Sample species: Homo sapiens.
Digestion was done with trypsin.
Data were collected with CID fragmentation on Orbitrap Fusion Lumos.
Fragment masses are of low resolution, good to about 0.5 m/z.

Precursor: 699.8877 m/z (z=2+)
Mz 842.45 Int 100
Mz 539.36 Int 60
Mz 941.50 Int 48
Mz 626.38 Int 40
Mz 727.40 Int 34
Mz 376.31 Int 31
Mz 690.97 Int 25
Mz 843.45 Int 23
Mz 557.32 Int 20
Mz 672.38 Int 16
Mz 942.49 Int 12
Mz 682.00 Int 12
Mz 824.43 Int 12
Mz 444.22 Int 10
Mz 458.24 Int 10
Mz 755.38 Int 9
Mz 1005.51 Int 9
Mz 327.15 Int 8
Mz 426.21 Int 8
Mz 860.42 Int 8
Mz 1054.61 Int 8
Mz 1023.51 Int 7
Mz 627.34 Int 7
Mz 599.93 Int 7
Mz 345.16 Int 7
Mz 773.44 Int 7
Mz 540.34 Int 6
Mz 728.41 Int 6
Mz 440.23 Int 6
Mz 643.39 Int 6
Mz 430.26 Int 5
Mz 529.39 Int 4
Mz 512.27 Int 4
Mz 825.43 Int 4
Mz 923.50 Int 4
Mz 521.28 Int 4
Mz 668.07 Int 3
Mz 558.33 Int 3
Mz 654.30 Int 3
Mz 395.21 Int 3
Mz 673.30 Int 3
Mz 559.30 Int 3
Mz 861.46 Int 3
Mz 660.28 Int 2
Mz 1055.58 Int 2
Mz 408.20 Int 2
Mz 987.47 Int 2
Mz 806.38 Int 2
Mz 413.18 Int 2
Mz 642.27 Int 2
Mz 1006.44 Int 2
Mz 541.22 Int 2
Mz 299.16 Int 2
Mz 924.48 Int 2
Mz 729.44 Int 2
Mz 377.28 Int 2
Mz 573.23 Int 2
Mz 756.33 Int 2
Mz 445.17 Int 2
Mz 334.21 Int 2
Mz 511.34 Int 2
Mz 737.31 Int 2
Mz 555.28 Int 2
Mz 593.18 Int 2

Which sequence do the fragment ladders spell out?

A precursor at m/z 699.8877 with charge 2+ means a neutral mass of 1397.761 Da.

Take water plus a proton (19.018) as the start and read the y series from the C-terminus:
y1 376.31: +357.29 = K(+229.16)
y2 539.36: +163.05 = Y
y3 626.38: +87.02 = S
y4 727.40: +101.02 = T
y5 842.45: +115.05 = D
y6 941.50: +99.05 = V
y7 1054.61: +113.11 = L/I
What is left from the last y ion to MH+: 344.16 = an unassigned stretch

b ladder, read from the N-terminal end, beginning with a proton (1.007):
b? 345.16: +344.15 = an unassigned stretch
b? 458.24: +113.08 = L/I
b? 557.32: +99.08 = V
b? 672.38: +115.06 = D
b? 773.44: +101.06 = T
b? 860.42: +86.98 = S
b? 1023.51: +163.09 = Y
Going from the last b ion to the whole peptide (MH+ minus water): 357.25 = K(+229.16)

That gives [gap 344.15]LVDTSYK[TMT6plex]; these steps do not settle the rest. Any L could be I.

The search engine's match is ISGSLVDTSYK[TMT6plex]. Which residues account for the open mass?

Gap 344.15 -> ISGS (344.170)
Calculated mass 1397.761 Da; observed 1397.761 Da.

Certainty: 0.99
Ion assignments: y1 376.31, y2 539.36, y3 626.38, y4 727.40, y5 842.45, y6 941.50, y7 1054.61, y9(2+) 599.93, y10(2+) 643.39, b4 345.16, b5 458.24, b6 557.32, b7 672.38, b8 773.44, b9 860.42, b10 1023.51, y2-18 521.28, y5-18 824.43, y6-18 923.50, b4-18 327.15, b5-18 440.23, b7-18 654.30, b8-18 755.38, b10-18 1005.51, a5 430.26, a6 529.39, precursor-18(2+) 690.97, y1 M+1 377.28, y2 M+1 540.34, b6 M+1 558.33, y3 M+1 627.34, b7 M+1 673.30, y4 M+1 728.41, b8-18 M+1 756.33, y5 M+1 843.45, b9 M+1 861.46, y6 M+1 942.49, b10-18 M+1 1006.44, y7 M+1 1055.58